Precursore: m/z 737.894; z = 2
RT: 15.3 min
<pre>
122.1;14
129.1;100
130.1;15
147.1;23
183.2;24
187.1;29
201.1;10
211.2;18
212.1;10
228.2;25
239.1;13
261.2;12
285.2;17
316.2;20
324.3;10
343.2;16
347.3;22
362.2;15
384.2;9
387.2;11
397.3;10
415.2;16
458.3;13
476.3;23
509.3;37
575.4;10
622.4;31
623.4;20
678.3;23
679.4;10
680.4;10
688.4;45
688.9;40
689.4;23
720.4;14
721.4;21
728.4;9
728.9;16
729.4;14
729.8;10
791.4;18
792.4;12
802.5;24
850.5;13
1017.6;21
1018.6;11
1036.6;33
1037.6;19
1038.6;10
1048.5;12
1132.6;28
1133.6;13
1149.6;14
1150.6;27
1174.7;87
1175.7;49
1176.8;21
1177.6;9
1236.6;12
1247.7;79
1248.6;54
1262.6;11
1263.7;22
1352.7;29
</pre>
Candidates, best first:
  VKDDSQLNVESLK [firm]
Formula: C62H107N17O24
Theoretical neutral mass: 1473.7675 Da
Cleavages seen: 10 of 12
Protein: pyruvate, phosphate dikinase (Nmar_0951, A9A2D6)
Protein positions: 167-179
Protein's organism: Nitrosopumilus maritimus
Order not fixed by the main ion series: S5-Q6, S11-L12
Fragment ions:
<pre>
122.1;14 <n/a>
129.1;100 <y1-H2O>
130.1;15 <n/a>
147.1;23 <y1>
183.2;24 <n/a>
187.1;29 <n/a>
201.1;10 <n/a>
211.2;18 <b2-NH3>
212.1;10 <n/a>
228.2;25 <b2>
239.1;13 <n/a>
261.2;12 <n/a>
285.2;17 <n/a>
316.2;20 <n/a>
324.3;10 <n/a>
343.2;16 <b3>
347.3;22 <y3>
362.2;15 <n/a>
384.2;9 <n/a>
387.2;11 <n/a>
397.3;10 <n/a>
415.2;16 <n/a>
458.3;13 <b4>
476.3;23 <y4>
509.3;37 <y9^2+>
575.4;10 <y5>
622.4;31 <n/a>
623.4;20 <n/a>
678.3;23 <n/a>
679.4;10 <n/a>
680.4;10 <n/a>
688.4;45 <y12^2+>
688.9;40 <n/a>
689.4;23 <y6>
720.4;14 <n/a>
721.4;21 <n/a>
728.4;9 <n/a>
728.9;16 <parent-H2O^2+>
729.4;14 <n/a>
729.8;10 <n/a>
791.4;18 <n/a>
792.4;12 <n/a>
802.5;24 <y7>
850.5;13 <n/a>
1017.6;21 <y9>
1018.6;11 <y9 13C>
1036.6;33 <n/a>
1037.6;19 <n/a>
1038.6;10 <n/a>
1048.5;12 <n/a>
1132.6;28 <y10>
1133.6;13 <y10 13C>
1149.6;14 <n/a>
1150.6;27 <n/a>
1174.7;87 <n/a>
1175.7;49 <n/a>
1176.8;21 <n/a>
1177.6;9 <n/a>
1236.6;12 <n/a>
1247.7;79 <y11>
1248.6;54 <y11 13C>
1262.6;11 <n/a>
1263.7;22 <n/a>
1352.7;29 <n/a>
</pre>

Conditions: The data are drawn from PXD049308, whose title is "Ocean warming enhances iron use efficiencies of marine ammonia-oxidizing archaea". The sample analysed here came from Nitrosopumilus maritimus SCM1. Experimental condition: strain: SCM1; material: whole cells; medium: trace metal clean medium with 1 mM ammonia. Protease: trypsin. Instrument for these spectra: Orbitrap Fusion. Fragments were measured at unit resolution, so match them within 0.5 m/z.